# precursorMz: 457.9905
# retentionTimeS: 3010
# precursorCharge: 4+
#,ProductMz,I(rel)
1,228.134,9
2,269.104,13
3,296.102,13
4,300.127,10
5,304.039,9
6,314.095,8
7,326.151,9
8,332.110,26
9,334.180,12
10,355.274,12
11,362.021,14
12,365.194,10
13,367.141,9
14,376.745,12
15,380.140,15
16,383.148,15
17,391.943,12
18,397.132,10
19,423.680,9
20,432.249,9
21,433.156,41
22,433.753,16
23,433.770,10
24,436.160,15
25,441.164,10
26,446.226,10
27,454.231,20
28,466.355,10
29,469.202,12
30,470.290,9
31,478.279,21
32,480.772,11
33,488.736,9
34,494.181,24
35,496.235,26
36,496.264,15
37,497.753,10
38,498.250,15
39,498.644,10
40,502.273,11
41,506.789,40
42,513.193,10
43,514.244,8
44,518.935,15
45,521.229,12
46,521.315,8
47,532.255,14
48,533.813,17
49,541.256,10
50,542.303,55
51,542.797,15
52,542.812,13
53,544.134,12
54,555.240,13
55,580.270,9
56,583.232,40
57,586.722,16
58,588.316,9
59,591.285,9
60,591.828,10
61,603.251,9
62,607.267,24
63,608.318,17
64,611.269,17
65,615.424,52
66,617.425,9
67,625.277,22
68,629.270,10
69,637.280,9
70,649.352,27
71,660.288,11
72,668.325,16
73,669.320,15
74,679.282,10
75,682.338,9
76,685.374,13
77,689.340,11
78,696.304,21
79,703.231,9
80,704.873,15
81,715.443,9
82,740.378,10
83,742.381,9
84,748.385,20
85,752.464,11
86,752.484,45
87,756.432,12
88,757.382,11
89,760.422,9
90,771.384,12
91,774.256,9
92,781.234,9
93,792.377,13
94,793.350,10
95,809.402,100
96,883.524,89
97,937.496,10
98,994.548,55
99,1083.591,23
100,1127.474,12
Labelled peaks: int. SED (332.11); int. ILK (355.27); int. HNI (365.19); y6++ (376.75); int. MHN (383.15); int. TSED (433.16); y7-NH3++ (433.75); int. HNIL (478.28); int. MHNI (496.24); y8++ (506.79); b5-H2O+ (514.24); b5+ (532.26); y9++ (542.30); y10++ (591.83); y5+ (615.42); b6-H2O+ (629.27); y11++ (649.35); y12-H2O++ (704.87); y13-H2O++ (748.39); y6+ (752.48); y13++ (757.38); y7+ (883.52); y8-H2O+ (994.55); y9+ (1083.59)
Proposed sequence: TITSEDVAEMHNILKK (confidence 0.99)
Precursor error: -3.9 ppm; Backbone bonds with an ion: 8 of 15; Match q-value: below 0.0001; Species: Homo sapiens; Neutral mass: 1827.933 Da

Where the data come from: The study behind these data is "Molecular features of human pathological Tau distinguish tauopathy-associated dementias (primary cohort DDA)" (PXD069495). The material is from Homo sapiens. The digestion used trypsin. Instrument | timsTOF Pro.